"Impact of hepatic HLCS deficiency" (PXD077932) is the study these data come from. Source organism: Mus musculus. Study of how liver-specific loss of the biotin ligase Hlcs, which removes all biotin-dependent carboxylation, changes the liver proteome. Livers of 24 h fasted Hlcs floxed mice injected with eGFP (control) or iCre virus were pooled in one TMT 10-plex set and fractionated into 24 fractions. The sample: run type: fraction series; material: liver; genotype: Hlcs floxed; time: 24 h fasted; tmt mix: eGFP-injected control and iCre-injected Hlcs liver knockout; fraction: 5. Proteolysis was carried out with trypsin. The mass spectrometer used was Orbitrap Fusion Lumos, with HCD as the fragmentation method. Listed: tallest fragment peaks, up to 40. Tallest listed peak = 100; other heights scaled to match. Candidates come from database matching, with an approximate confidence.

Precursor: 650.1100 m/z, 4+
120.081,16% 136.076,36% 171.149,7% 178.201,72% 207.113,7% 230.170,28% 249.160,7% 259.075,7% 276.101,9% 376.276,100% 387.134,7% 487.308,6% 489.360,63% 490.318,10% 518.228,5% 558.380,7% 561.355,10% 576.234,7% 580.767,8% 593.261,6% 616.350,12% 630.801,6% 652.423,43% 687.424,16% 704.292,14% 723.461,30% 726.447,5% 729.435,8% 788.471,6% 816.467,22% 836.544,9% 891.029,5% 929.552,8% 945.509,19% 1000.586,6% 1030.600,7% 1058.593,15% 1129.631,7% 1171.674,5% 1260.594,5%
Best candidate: ADLEM[Oxidation]QIESLK[TMT6plex]EELAYLK[TMT6plex] (0.99)
Molecular formula: C110[13C]8H195N23[15N]2O37S
Calculated mass: 2596.4076 Da
Mass error: +1.3 ppm
Bonds covered: 9 of 17
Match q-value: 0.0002
Stretches of unproven order: A1-M5, E8-L10, K11-E13
Matched peaks:
ion	m/z
y1	376.276
y2	489.360
y3	652.423
y4	723.461
y5	836.544
y8^2	726.447
y11^2	891.029
b5	576.234
b6	704.292
int. M[Oxidation]Q	276.101
int. K[TMT6plex]E	487.308
int. LEM[Oxidation]Q	518.228
int. SLK[TMT6plex]	558.380
int. K[TMT6plex]EE	616.350
int. ESLK[TMT6plex]	687.424
int. LK[TMT6plex]EE	729.435
Imm-Y	136.076
intact tag	230.170